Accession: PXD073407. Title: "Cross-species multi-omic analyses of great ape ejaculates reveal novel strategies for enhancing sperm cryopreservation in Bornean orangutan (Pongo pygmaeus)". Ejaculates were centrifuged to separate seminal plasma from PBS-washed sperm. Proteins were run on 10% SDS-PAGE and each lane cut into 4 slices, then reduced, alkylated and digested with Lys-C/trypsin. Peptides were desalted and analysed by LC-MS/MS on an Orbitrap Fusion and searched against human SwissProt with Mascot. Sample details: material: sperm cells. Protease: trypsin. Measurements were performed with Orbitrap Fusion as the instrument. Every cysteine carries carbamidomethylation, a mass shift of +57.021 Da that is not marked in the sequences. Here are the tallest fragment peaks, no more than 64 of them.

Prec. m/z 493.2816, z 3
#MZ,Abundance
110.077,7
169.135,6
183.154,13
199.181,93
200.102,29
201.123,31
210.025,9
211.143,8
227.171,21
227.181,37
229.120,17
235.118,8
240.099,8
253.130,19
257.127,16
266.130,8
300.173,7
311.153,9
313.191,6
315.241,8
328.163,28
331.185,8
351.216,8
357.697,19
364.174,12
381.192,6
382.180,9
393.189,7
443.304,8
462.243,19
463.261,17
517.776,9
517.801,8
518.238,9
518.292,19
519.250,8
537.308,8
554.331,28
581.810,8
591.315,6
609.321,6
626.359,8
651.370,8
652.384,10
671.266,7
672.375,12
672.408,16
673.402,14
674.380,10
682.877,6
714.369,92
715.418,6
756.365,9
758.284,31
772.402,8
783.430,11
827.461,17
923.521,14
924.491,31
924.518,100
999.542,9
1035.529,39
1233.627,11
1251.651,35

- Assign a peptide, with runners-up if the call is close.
  LLAQQPLPVHQPH
Match probability: 99%

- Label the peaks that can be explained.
  199.181 [a2]; 200.102 [int(AQ)]; 211.143 [int(PL)]; 227.171 [b2]; 235.118 [y2-18]; 253.130 [y2]; 257.127 [int(QQ)]; 328.163 [int(AQQ)]; 381.192 [y3]; 518.238 [y4]; 537.308 [b5-17]; 554.331 [b5]; 651.370 [b6]; 682.877 [y12^2]; 714.369 [y6]; 827.461 [y7]; 924.518 [y8]; 1035.529 [y9-17]; 1251.651 [y11]